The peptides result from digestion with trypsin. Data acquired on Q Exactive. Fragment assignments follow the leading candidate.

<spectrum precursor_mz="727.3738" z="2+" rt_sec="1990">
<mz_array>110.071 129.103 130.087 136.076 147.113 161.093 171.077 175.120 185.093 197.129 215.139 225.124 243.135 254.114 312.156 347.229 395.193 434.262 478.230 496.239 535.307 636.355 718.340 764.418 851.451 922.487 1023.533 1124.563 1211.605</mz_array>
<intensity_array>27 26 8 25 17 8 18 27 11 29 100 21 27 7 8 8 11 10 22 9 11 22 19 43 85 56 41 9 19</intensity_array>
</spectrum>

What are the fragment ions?
147.11 is y1, 347.23 is y3, 434.26 is y4, 535.31 is y5, 636.36 is y6, 764.42 is y8, 851.45 is y9, 922.49 is y10, 1023.53 is y11, 1211.61 is y13, 243.14 is b2, 129.10 is y1-H2O, 130.09 is y1-NH3, 225.12 is b2-H2O, 312.16 is b3-H2O, 215.14 is a2

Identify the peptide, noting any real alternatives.
ELSTTASGATTSSLK (prob. 0.99)

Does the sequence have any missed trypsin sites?
Zero missed sites.